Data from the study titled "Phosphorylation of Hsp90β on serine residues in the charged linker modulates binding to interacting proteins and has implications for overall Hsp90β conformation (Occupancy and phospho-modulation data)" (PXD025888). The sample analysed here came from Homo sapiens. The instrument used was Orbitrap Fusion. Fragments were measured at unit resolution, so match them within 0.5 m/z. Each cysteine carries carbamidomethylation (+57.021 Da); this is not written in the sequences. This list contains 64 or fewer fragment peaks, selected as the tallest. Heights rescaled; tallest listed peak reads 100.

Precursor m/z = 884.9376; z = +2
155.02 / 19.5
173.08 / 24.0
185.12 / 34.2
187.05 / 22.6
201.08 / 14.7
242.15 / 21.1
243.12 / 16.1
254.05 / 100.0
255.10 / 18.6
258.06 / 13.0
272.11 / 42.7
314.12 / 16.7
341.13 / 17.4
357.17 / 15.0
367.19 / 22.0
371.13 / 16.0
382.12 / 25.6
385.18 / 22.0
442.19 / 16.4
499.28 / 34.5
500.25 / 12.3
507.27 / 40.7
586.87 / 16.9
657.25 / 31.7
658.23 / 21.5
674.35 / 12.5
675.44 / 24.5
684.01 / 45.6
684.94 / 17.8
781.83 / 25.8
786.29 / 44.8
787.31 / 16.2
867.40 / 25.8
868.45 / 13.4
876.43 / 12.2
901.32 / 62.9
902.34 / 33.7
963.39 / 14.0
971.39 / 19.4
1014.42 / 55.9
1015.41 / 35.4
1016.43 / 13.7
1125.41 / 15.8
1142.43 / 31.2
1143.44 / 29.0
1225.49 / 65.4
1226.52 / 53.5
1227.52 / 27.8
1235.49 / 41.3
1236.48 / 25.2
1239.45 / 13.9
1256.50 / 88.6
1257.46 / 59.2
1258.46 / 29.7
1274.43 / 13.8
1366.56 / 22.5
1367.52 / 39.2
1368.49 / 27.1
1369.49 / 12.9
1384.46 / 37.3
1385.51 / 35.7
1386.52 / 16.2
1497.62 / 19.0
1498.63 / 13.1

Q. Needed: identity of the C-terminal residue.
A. Arginine (R)

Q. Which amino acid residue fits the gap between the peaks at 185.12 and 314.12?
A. The separation is 129.00, consistent with glutamate (E) at residue mass 129.04.

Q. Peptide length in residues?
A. Its length is 15 residues.

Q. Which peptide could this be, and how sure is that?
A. ATVLQNQLDESQQER(+10.01) (99%)

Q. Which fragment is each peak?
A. 185.12 -> y1 +R(+10.01); 314.12 -> y2 +E; 442.19 -> y3 +Q; 657.25 -> y5 +SQ; 786.29 -> y6 +E; 901.32 -> y7 +D; 1014.42 -> y8 +L; 1142.43 -> y9 +Q; 1256.50 -> y10 +N; 1384.46 -> y11 +Q; 1497.62 -> y12 +L; 173.08 -> b2 +AT; 272.11 -> b3 +V; 385.18 -> b4 +L; 868.45 -> b8; 1125.41 -> y9-NH3; 1239.45 -> y10-NH3; 1366.56 -> y11-H2O; 1367.52 -> y11-NH3; 155.02 -> b2-H2O; 254.05 -> b3-H2O; 367.19 -> b4-H2O; 357.17 -> a4; 787.31 -> y6 iso1; 902.34 -> y7 iso1; 1015.41 -> y8 iso1; 1257.46 -> y10 iso1; 1368.49 -> y11-NH3 iso1; 1385.51 -> y11 iso1; 1498.63 -> y12 iso1

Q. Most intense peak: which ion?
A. Ion b3-H2O is the peak at m/z 254.05: the first 3 residues (ATV), charge 1+ after loss of water.

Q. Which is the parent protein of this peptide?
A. Calcium-binding and coiled-coil domain-containing protein 1 (CALCOCO1, Q9P1Z2), residues 146 to 160.

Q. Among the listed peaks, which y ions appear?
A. y1, y2, y3, y5, y6, y7, y8, y9, y10, y11 and y12.

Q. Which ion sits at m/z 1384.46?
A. The peak at m/z 1384.46 is y11: the last 11 residues (QNQLDESQQER), charge 1+.